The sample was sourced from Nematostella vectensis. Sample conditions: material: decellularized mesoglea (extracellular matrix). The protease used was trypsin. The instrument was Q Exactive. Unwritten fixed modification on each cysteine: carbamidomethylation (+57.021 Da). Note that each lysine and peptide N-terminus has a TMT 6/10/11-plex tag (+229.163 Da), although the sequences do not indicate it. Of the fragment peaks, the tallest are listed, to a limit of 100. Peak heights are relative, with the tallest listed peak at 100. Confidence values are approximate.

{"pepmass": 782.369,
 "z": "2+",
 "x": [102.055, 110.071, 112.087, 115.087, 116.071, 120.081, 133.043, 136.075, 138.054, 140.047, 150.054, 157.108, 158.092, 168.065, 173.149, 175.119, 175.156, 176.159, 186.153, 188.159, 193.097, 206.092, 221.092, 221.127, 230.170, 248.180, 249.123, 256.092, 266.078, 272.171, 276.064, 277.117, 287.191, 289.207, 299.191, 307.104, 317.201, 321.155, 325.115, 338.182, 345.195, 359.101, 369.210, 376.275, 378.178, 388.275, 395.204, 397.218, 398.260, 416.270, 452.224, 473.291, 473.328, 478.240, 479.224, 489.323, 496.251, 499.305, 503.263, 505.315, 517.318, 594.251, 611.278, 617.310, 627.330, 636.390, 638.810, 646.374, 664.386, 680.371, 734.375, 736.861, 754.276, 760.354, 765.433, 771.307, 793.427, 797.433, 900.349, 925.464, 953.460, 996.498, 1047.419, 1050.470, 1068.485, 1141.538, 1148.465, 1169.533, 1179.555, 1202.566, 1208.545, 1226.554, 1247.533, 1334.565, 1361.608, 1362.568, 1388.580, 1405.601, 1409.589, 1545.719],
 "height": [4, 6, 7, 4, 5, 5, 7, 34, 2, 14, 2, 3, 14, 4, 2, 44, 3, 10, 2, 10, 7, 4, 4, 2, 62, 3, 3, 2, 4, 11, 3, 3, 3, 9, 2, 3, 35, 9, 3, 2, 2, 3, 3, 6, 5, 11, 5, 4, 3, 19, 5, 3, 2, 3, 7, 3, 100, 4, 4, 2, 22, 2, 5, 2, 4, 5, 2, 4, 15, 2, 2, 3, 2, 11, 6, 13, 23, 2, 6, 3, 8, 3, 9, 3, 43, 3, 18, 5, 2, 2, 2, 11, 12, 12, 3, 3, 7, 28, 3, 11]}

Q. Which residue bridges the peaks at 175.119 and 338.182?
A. With a residue mass of 163.063, tyrosine (Y) matches the gap of 163.063.

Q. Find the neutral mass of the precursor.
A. 1562.723 Da = 2 × (m/z − 1.00728).

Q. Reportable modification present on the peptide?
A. No modification to report.

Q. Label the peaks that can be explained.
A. [(102.055, "Imm-E"), (112.087, "Imm-R-NH3"), (120.081, "Imm-F"), (133.043, "Imm-C(cam)"), (136.075, "Imm-Y"), (157.108, "y1-H2O"), (158.092, "y1-NH3"), (175.119, "y1"), (193.097, "int GY-CO"), (221.092, "int GY"), (221.127, "int TF-CO"), (230.170, "cleaved tag"), (249.123, "int TF"), (276.064, "int CD"), (277.117, "int FE"), (289.207, "a1"), (317.201, "b1"), (321.155, "y2-NH3"), (338.182, "y2"), (378.178, "y3-NH3"), (388.275, "a2"), (395.204, "y3"), (398.260, "b2-H2O"), (416.270, "b2"), (478.240, "y4-H2O"), (479.224, "y4-NH3"), (489.323, "a3"), (496.251, "y4"), (499.305, "b3-H2O"), (517.318, "b3"), (594.251, "y5-NH3"), (611.278, "y5"), (636.390, "a4"), (646.374, "b4-H2O"), (664.386, "b4"), (754.276, "y6-NH3"), (765.433, "a5"), (771.307, "y6"), (793.427, "b5"), (900.349, "y7"), (925.464, "a6"), (953.460, "b6"), (1047.419, "y8"), (1050.470, "b7-H2O"), (1068.485, "b7"), (1141.538, "a8"), (1148.465, "y9"), (1169.533, "b8"), (1208.545, "b9-H2O"), (1226.554, "b9"), (1247.533, "y10")]

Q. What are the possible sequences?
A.
* SVTFECDTGYR: 99%

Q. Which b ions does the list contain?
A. b1, b2, b3, b4, b5, b6, b7, b8 and b9.